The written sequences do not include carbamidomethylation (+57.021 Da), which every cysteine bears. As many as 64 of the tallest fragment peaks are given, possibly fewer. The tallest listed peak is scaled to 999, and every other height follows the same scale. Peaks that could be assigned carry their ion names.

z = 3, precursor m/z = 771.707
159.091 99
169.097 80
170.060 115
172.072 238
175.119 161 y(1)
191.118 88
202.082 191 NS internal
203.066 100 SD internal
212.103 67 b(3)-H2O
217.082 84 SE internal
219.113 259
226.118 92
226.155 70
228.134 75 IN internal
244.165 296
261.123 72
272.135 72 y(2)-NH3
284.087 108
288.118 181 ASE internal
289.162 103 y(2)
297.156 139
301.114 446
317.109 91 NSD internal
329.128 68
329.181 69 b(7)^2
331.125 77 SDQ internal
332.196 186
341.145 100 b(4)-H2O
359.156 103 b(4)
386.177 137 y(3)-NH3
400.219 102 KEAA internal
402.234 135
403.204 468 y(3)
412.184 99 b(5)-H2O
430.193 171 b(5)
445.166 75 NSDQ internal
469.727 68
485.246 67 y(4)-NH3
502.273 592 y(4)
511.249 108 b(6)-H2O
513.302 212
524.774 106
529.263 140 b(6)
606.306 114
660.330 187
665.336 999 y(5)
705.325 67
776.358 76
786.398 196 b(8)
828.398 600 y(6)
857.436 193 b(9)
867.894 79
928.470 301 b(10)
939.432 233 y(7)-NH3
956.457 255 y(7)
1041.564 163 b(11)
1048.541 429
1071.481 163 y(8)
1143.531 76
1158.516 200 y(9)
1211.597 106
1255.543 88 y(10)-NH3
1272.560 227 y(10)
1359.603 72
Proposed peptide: AASEAVKEAAINSDQYYVNNR
Confidence: 99%
Close rivals: nothing close
PTMs: none | Formula: C98H153N29O36 | Monoisotopic mass: 2312.1033 Da | Intensity explained: 63% | Bond coverage: 17 of 20 | From protein: Small ribosomal subunit protein uS2 (rpsB, B6EK57) | Location: 75-95 | Residues whose order the peaks leave open: A1-E4
Probable second peptide in the scan: AFIYPYKPTESAR/2 at m/z 771.90, with 219.11 [b(2)] | 332.20 [b(3)] | 660.33 [y(6)] | 1048.54 [y(9)] | 1211.60 [y(10)]

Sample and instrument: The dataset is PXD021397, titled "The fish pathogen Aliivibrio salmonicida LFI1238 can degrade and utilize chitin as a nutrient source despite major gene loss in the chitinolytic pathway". The biological material was derived from Aliivibrio salmonicida LFI1238. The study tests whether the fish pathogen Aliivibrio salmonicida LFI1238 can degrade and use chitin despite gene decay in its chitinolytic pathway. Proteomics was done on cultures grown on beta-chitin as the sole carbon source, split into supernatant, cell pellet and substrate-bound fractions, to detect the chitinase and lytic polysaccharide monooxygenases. Recorded for this sample: strain: LFI1238; medium: minimal medium with 1% beta-chitin as sole carbon source; time: mid-exponential phase. Protease used: trypsin. MS/MS on Q Exactive, fragmentation by HCD.